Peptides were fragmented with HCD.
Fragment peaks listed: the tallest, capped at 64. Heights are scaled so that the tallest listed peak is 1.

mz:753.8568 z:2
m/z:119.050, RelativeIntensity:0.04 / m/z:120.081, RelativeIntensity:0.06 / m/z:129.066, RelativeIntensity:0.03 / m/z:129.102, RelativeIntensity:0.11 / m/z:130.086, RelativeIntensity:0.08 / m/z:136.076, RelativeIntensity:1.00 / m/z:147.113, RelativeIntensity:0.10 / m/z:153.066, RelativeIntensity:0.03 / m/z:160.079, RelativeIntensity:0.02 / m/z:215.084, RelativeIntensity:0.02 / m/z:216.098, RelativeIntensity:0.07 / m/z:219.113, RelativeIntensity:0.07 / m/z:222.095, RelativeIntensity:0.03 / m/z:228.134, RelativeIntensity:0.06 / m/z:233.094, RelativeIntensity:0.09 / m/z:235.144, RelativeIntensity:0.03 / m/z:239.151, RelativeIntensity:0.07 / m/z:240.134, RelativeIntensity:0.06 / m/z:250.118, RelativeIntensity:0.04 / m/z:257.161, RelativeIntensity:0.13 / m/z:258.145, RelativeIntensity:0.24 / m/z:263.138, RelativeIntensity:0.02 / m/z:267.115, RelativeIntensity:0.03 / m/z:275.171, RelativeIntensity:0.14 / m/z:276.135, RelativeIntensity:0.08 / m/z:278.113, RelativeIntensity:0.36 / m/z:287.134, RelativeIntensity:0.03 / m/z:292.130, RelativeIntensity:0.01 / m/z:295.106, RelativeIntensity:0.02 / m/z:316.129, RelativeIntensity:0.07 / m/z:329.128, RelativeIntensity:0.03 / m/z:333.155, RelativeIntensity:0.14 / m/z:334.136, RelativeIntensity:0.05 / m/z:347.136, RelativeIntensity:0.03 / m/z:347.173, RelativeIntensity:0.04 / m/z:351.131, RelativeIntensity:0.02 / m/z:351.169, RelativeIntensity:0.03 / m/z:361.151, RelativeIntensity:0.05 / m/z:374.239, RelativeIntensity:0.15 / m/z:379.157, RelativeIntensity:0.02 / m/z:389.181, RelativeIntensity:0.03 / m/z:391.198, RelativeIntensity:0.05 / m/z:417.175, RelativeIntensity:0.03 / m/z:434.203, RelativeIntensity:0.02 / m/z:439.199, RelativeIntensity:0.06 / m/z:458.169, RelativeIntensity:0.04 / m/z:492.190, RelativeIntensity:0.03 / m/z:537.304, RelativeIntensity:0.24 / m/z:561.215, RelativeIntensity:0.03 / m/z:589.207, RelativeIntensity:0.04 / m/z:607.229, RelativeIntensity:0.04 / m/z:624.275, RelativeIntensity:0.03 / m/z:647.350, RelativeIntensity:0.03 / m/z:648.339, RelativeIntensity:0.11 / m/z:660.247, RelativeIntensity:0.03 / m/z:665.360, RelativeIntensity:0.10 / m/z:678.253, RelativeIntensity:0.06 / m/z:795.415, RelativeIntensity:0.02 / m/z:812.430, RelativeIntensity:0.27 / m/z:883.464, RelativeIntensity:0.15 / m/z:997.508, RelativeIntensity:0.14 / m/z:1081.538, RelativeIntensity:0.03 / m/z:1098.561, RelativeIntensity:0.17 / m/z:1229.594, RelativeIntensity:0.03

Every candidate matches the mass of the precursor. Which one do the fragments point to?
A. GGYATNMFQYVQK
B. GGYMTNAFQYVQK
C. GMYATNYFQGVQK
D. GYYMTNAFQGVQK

Candidate B, GGYMTNAFQYVQK.

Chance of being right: 99%
Fragment assignments: immonium Y (136.076), b3+ (278.113), y6+ (812.430), y2-NH3+ (258.145), y4+ (537.304), y9+ (1098.561), y3+ (374.239), y7+ (883.464), y8+ (997.508), NAF internal (333.155), y2+ (275.171), y2-H2O+ (257.161), y5-NH3+ (648.339), y1-H2O+ (129.102), y5+ (665.360), y1+ (147.113), MT internal (233.094), FQ internal (276.135), y1-NH3+ (130.086), TN internal (216.098), AF internal (219.113), VQ internal (228.134), FQY internal (439.199), b7-NH3+ (678.253), immonium F (120.081), QYV internal (391.198), AFQ internal (347.173), a3+ (250.118), YV-CO internal (235.144), y9-NH3+ (1081.538), y10+ (1229.594), TNA internal (287.134), MTN-H2O internal (329.128), MTN internal (347.136), b5-H2O+ (492.190), YV internal (263.138), MT-H2O internal (215.084), TNAF internal (434.203), QY internal (292.130)